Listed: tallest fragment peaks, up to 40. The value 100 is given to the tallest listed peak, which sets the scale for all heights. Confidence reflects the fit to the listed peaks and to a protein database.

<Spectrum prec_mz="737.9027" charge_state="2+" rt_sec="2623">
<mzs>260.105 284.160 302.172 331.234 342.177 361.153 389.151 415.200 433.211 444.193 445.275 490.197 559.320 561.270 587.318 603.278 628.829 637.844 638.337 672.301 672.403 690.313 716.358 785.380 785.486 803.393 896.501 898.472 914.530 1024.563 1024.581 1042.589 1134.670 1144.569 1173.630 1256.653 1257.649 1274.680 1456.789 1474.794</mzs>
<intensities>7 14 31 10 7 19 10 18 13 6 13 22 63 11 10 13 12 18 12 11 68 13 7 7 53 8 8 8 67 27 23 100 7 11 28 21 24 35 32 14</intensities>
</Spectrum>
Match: TVTMQELINNIAK 99%
Mods: none | Calculated monoisotopic mass: 1473.7861 Da | Mass error: +3.2 ppm | Matched intensity: 84% | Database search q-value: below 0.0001 | Protein: ATP synthase subunit beta (atpD, Q9A2V9) | Location: 219-231 | Organism: Caulobacter vibrioides
Peak assignments:
1042.589,y9
672.403,y6
914.530,y8
559.320,y5
785.486,y7
1274.680,y11
302.172,b3
1173.630,y10
1257.649,b11
1024.581,y9-H2O
490.197,internal-TMQE
361.153,internal-TMQ
415.200,b4-H2O
637.844,y11 2+
284.160,b3-H2O
1474.794,p
445.275,y4
690.313,b6
433.211,b4
561.270,b5
672.301,b6-H2O
1144.569,b10
389.151,internal-MQE
331.234,y3
587.318,y10 2+
803.393,b7
898.472,b8-H2O
342.177,internal-INN
260.105,internal-MQ
785.380,b7-H2O

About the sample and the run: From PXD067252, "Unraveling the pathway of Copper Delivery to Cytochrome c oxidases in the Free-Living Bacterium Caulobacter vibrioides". Material from Caulobacter vibrioides NA1000 was analysed. Conditions of this sample: strain: NA1000; material: whole cells. Proteins were subjected to digestion with trypsin. Data were collected on timsTOF Pro.